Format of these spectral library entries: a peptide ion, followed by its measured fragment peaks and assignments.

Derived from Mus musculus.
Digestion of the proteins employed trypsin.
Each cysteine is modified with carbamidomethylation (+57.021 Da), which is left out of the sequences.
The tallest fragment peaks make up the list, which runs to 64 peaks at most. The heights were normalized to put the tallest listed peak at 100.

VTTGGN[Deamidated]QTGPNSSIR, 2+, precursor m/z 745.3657
128.107 10
129.102 10
147.112 7
159.076 9 int TG
173.128 22 a2
175.120 21 y1
183.113 16 b2-H2O
185.092 6 int TT-H2O
200.150 8
201.123 19 b2
203.102 5 int TT
204.134 10
216.097 7 int TGG
242.113 12 int TTG-H2O
244.092 5 int N[Deamidated]Q
260.123 7 int TTG
275.172 18
284.160 15 b3-H2O
287.098 10
288.202 5 y2
331.124 16 int TGGN[Deamidated]
339.133 6
346.208 17
347.219 11
348.150 4
358.135 6 int GGN[Deamidated]Q
372.187 9
375.235 11 y3
400.183 31
432.175 4
441.173 5
459.182 10
462.267 12 y4
471.219 37
498.212 5
513.231 4 b6-H2O
524.213 4
542.233 5
548.263 4
560.229 6
585.773 5 y12-H2O^2+
589.268 5
627.297 5
636.301 18 y13-H2O^2+
636.792 9 y13-NH3^2+
638.273 6
645.302 12 y13^2+
665.295 5
669.360 6
673.363 35 y6
674.358 5
677.822 7
715.387 7
727.346 16
730.383 100 y7
736.352 6
831.430 59 y8
942.462 11 y9-NH3
959.489 34 y9
1074.521 15 y10
1117.468 7
1131.535 21 y11
1188.558 40 y12
1289.606 35 y13
Match probability: 0.99

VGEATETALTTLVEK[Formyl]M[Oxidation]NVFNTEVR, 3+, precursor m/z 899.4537
102.055 9 imm E
112.076 30
120.081 14 imm F
129.102 10 a2
133.043 5
136.076 5
157.097 11 b2
175.119 25 y1
187.071 6 int GE
201.087 5 int EA
201.123 5 int VE-CO
213.159 5 int LV
215.139 7 int LT
229.118 6 int VE
258.109 8 int GEA
268.128 8 b3-H2O
274.188 28 y2
286.140 15 b3
298.176 6
304.132 6 int K[Formyl]M[Oxidation]
357.174 6 b4
361.154 6 int M[Oxidation]NV
369.217 6
403.231 14 y3
415.166 7
440.215 7 b5-H2O
497.320 7
504.276 16 y4
519.759 12
528.764 8
569.260 5 b6-H2O
618.320 34 y5
628.277 5
646.286 7
660.282 6
670.305 7 b7-H2O
741.340 11 b8-H2O
748.355 6 y6-NH3
759.350 10 b8
765.387 100 y6
773.373 7
854.424 9 b9-H2O
864.454 21 y7
872.427 14 b9
878.443 6
955.472 9 b10-H2O
961.469 7 y8-NH3
978.499 38 y8
1038.507 13
1056.516 11 b11-H2O
1061.543 19 y9-CH4SO
1070.539 5
1125.538 22 y9
1151.590 6
1169.603 9 b12-H2O
1217.617 8
1281.621 10 y10
1346.664 18 y11-CH4SO
1393.649 6 y11-NH3
1410.669 19 y11
1411.654 11
1445.744 7 y12-CH4SO
1509.739 9 y12
1510.724 7
Match probability: 0.90